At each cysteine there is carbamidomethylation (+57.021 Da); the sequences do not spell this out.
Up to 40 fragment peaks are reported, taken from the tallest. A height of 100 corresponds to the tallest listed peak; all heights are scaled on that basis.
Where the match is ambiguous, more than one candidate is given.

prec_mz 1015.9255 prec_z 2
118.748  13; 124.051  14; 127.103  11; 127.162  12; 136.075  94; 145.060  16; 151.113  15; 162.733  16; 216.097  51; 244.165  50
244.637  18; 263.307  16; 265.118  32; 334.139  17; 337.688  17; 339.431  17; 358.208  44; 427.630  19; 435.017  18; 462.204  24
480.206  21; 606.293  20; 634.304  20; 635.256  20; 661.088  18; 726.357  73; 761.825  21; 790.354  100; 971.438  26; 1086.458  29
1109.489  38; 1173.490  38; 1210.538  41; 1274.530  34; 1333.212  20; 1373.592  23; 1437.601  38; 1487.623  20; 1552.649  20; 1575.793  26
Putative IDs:
1. SGAYTNYTSDYW(+15.99)TM(+15.99)NPK, probability 75%
Observed mass: 2029.836 Da
Assignments: 136.075 -> imm Y, 145.060 -> b2, 216.097 -> b3, 244.165 -> y2, 265.118 -> int YT, 358.208 -> y3, 462.204 -> b5-H2O, 480.206 -> b5, 606.293 -> y5, 790.354 -> y6-H2O, 971.438 -> y7, 1086.458 -> y8, 1109.489 -> y9-CH4SO, 1173.490 -> y9, 1210.538 -> y10-CH4SO, 1274.530 -> y10, 1373.592 -> y11-CH4SO, 1437.601 -> y11

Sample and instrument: The biological source of the sample is Prevotella intermedia ATCC 25611 = DSM 20706. Sample details: strain: ATCC 25611. Digestion protease: trypsin. Run on Orbitrap Fusion Lumos.